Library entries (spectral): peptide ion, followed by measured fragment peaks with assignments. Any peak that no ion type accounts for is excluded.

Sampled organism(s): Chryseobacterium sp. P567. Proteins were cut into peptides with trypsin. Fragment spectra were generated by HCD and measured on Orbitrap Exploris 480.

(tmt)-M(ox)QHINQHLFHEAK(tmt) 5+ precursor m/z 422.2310
110.071:100 immonium H, 120.081:10 immonium F, 224.160:3 y2 2+
230.170:16 cleaved tag, 251.150:3 HI internal, 257.139:5 FH-CO internal
267.108:2 HE internal, 285.135:5 FH internal, 321.665:4 b3 2+
357.211:9 y4 2+, 376.276:67 y1, 377.205:4 b1
398.218:3 HLF internal, 426.224:4 b5-H2O 2+, 430.745:3 y5 2+
435.228:6 b5 2+, 441.265:5 b2-CH4SO, 447.312:36 y2
499.258:7 b6 2+, 505.263:3 b2, 558.344:2 y3-H2O
567.787:9 b7 2+, 576.354:17 y3, 578.323:5 b3-CH4SO
624.330:4 b8 2+, 642.323:4 b3, 697.865:3 b9 2+
713.413:3 y4
How sure: 0.99

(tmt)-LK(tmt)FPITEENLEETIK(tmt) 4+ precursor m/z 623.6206
120.080:17 immonium F, 187.144:7 IT-CO internal, 213.087:7 TE-H2O internal
215.139:5 IT internal, 226.082:6 EN-H2O internal, 230.170:25 cleaved tag
231.097:6 TE internal, 241.081:7 EE-H2O internal, 243.134:5 LE internal
244.092:5 EN internal, 259.092:5 EE internal, 376.275:100 y1
424.295:16 b3 2+, 489.359:39 y2, 529.362:38 b5 2+
570.880:10 b6-H2O 2+, 579.886:24 b6 2+, 590.406:36 y3
644.406:39 b7 2+, 701.442:9 y4-H2O, 708.927:58 b8 2+
719.448:28 y4, 757.438:6 b9-NH3 2+, 765.949:92 b9 2+
822.489:17 b10 2+, 830.482:7 y5-H2O, 848.494:17 y5
887.011:10 b11 2+
How sure: 0.99

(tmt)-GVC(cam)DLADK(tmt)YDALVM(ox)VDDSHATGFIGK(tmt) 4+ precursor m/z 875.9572
110.071:100 immonium H, 120.081:11 immonium F, 136.076:7 immonium Y
197.103:8 SH-CO internal, 209.103:7 HA internal, 225.098:10 SH internal
230.170:38 cleaved tag, 376.275:18 y1, 386.259:6 b2
433.296:69 y2, 521.306:6 y8-H2O 2+, 530.310:10 y8 2+
546.379:35 y3, 573.827:10 y9 2+, 659.358:9 b8 2+
661.316:27 b4, 693.448:22 y4, 750.470:51 y5
798.409:38 b10 2+, 833.928:22 b11 2+, 834.427:34 b11 2+ iso1
851.516:75 y6, 871.703:7 p-NH3 4+, 871.948:8 p-NH3 4+ iso1
890.469:41 b12 2+, 922.554:42 y7, 940.002:28 b13 2+
940.504:40 b13 2+ iso1, 960.461:17 b7, 1013.519:8 b14 2+
1178.079:7 b17 2+, 1213.094:7 b18-NH3 2+, 1221.593:9 b18 2+
1222.094:15 b18 2+ iso1
How sure: 0.99

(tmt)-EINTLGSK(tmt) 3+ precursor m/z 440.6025
223.154:1 y2-H2O 2+, 230.170:14 cleaved tag, 232.158:2 y2 2+
251.663:4 y3-H2O 2+, 308.206:1 y4-H2O 2+, 331.218:4 a1
359.213:20 b1, 376.276:17 y1, 444.302:6 a2
445.298:3 y2-H2O, 454.287:4 b2-H2O, 463.308:14 y2
472.297:27 b2, 502.319:21 y3-H2O, 520.329:100 y3
558.345:5 a3, 586.340:55 b3, 615.404:1 y4-H2O
633.414:6 y4, 659.393:18 a4, 669.377:16 b4-H2O
687.387:41 b4
How sure: 0.99